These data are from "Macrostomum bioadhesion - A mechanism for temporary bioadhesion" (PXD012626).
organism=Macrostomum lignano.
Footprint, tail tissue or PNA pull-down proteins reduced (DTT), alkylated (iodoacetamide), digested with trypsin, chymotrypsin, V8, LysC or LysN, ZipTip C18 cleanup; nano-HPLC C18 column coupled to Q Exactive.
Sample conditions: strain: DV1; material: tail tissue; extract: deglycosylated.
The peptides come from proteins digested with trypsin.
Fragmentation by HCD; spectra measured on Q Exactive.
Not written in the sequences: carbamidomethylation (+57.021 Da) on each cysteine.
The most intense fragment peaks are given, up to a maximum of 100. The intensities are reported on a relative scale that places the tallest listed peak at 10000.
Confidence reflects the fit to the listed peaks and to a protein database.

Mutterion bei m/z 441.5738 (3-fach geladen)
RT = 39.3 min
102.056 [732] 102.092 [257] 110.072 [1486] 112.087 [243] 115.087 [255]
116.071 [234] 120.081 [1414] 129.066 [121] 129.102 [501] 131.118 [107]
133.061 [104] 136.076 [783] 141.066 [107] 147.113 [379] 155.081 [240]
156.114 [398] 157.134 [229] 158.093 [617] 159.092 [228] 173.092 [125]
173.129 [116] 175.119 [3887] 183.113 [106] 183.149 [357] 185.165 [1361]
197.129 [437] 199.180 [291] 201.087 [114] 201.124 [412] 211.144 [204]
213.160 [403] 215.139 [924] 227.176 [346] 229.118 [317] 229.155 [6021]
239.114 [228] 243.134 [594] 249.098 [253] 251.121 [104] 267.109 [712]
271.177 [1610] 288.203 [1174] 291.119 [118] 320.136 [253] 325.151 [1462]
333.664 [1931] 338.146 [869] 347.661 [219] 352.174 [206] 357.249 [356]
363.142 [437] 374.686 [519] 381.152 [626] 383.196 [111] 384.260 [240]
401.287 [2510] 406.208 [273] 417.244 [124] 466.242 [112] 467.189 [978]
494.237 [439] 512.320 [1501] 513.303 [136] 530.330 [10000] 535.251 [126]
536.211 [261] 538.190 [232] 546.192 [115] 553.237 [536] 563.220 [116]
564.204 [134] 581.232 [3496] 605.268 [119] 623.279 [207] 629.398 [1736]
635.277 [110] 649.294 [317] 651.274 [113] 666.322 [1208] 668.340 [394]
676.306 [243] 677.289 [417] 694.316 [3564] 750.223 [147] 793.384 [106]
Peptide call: AEHENLVEILR 0.99
PTMs: none; Formula: C57H95N17O19; Share of listed intensity explained: 70%; Neutral mass: 1321.700 Da; Order not fixed by the main ion series: A1-E2
Interpreted peaks:
y1 +R	175.119
y2 +L	288.203
y3 +I	401.287
y4 +E	530.330
y5 +V	629.398
b2 +AE	201.087
b3 +H	338.146
b4 +E	467.189
b5 +N	581.232
b5(2+)	291.119
b6 +L	694.316
b6(2+)	347.661
b7 +V	793.384
y1-NH3	158.093
y2-NH3	271.177
y3-NH3	384.260
y4-H2O	512.320
y4-NH3	513.303
b3-H2O	320.136
b5-H2O	563.220
b5-NH3	564.204
b6-H2O	676.306
b6-NH3	677.289
a2	173.092
a5	553.237
a6	666.322
internal LV-CO	185.165
internal IL-CO	199.180
internal VE-CO	201.124
internal LV	213.160
internal EI-CO	215.139
internal IL	227.176
internal VE	229.118
internal EH-CO	239.114
internal EI	243.134
internal EH-H2O	249.098
internal EH	267.109
internal HEN-H2O	363.142
internal HEN	381.152
internal HENL	494.237
imm(E)	102.056
imm(H)	110.072
imm(R-NH3)	112.087